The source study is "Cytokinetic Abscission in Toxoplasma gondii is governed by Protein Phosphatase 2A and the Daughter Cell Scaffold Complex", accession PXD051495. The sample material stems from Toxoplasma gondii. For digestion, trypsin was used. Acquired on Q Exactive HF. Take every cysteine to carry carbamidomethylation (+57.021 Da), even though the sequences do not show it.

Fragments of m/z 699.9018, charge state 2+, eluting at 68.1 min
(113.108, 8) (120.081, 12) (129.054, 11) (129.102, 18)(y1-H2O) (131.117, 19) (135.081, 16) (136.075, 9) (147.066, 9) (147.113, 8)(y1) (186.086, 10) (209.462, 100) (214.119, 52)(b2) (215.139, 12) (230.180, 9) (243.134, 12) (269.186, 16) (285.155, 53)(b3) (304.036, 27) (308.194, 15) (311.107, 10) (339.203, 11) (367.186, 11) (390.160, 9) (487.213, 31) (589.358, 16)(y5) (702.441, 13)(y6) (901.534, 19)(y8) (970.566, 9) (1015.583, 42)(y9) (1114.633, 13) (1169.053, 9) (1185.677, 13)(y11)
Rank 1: VNAVNAQISELLK
Assignment confidence: confident, 99%
Alternatives: none found
Intensity explained: 38%
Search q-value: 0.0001
From protein: Alternative splicing type 3 and, putative (TGME49_210980, A0A125YRL4)
Protein positions: 126-138
Taxon: Toxoplasma gondii
Neutral mass: 1397.789 Da
Stretches of unproven order: V1-N2, A6-Q7, S9-L12